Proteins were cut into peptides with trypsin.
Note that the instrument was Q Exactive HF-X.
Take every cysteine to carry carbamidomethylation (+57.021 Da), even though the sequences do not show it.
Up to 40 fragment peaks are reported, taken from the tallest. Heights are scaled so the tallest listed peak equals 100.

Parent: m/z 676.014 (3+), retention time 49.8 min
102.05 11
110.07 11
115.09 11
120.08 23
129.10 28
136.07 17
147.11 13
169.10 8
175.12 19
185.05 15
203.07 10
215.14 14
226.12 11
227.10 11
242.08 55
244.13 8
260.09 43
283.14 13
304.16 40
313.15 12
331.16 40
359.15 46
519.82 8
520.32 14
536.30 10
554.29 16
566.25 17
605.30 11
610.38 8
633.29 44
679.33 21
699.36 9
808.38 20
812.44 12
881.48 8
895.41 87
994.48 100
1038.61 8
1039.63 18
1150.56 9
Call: RYPSEPQENILYFIEK (90%)
PTMs: none
Formula: C94H140N22O28
Share of listed intensity explained: 20%
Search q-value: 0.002
Observed mass: 2025.020 Da
Explained peaks: 147.11 y1, 536.30 y4, 699.36 y5, 812.44 y6, 633.29 b5, 129.10 y1-H2O, 605.30 a5, 102.05 imm E, 120.08 imm F, 136.07 imm Y
Probably co-isolated: DSGVVSELFDER (2+, m/z 676.82): 175.12 y1, 203.07 b2, 260.09 b3, 304.16 y2, 359.15 b4, 566.25 y4, 679.33 y5, 808.38 y6, 895.41 y7, 994.48 y8, 1150.56 y10